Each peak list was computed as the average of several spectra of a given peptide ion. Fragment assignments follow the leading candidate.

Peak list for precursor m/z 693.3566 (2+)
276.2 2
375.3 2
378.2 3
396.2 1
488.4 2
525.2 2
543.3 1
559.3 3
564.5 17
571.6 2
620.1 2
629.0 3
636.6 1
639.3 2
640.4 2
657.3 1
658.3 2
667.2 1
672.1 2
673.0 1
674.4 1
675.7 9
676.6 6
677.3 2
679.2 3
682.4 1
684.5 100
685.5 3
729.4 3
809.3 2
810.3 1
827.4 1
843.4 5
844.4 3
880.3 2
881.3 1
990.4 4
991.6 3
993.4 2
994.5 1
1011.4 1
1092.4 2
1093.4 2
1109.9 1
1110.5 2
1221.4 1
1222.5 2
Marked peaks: 559.3 is y5+, 729.4 is y7+ +GI, 843.4 is y8+ +N, 990.4 is y9+ +F, 564.5 is y10++ +H, 629.0 is y11++ +E, 1011.4 is b9+, 378.2 is b3-H2O+, 525.2 is b4-H2O+, 639.3 is b5-H2O+, 809.3 is b7-H2O+, 1092.4 is b10-H2O+, 684.5 is p-H2O++, 844.4 is y8+ M+1, 991.6 is y9+ M+1
Candidates, best first:
1. EEHFNGIALVEK: 99%
Modified residues: none; Explained intensity: 71%; From protein: Aldo-keto reductase family 7 member A3 (Akr7a3, P38918); Residues: 235-246; Residues whose order the peaks leave open: G6-I7, A8-L9, V10-K12

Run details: Sample origin: Rattus norvegicus. How were the ions fragmented? By CID. Fragment m/z values are accurate only to about 0.5.